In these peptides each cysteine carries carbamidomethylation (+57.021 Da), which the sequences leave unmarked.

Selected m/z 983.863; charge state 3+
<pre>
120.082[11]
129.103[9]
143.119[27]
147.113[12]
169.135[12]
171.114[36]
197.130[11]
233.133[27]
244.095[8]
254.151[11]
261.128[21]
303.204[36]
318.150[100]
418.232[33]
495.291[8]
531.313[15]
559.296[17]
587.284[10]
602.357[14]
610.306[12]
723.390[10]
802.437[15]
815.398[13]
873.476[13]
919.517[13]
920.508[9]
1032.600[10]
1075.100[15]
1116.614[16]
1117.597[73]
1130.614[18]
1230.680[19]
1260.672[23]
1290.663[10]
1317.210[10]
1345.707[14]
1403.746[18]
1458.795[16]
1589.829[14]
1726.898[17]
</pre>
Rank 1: GIM[+15.9949]LGADQPVILHMLDIPFAAEALNGVK (0.60) / anything else (0.40)
Measured neutral mass: 2948.567 Da
Ion assignments:
<pre>
120.082[11] <imm(F)>
129.103[9] <y_1-H2O+>
143.119[27] <a_2+>
147.113[12] <y_1+>
169.135[12] <?>
171.114[36] <b_2+>
197.130[11] <?>
233.133[27] <?>
244.095[8] <internal GAD>
254.151[11] <b_3-CH4SO+>
261.128[21] <?>
303.204[36] <y_3+>
318.150[100] <b_3+>
418.232[33] <?>
495.291[8] <?>
531.313[15] <?>
559.296[17] <b_6+>
587.284[10] <internal PFAAEA>
602.357[14] <?>
610.306[12] <?>
723.390[10] <?>
802.437[15] <?>
815.398[13] <?>
873.476[13] <?>
919.517[13] <?>
920.508[9] <?>
1032.600[10] <?>
1075.100[15] <?>
1116.614[16] <y_11+>
1117.597[73] <?>
1130.614[18] <?>
1230.680[19] <?>
1260.672[23] <?>
1290.663[10] <?>
1317.210[10] <?>
1345.707[14] <?>
1403.746[18] <?>
1458.795[16] <?>
1589.829[14] <?>
1726.898[17] <?>
</pre>

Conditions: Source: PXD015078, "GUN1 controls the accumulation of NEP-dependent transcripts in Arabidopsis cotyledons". Taxon: Arabidopsis thaliana. Sample conditions: strain: Col-0; genotype: wild type; material: seedlings (cotyledons); treatment: lincomycin; time: 6 days after sowing; extract: soluble protein fraction. Enzyme used for proteolysis: trypsin. The instrument used was Q Exactive.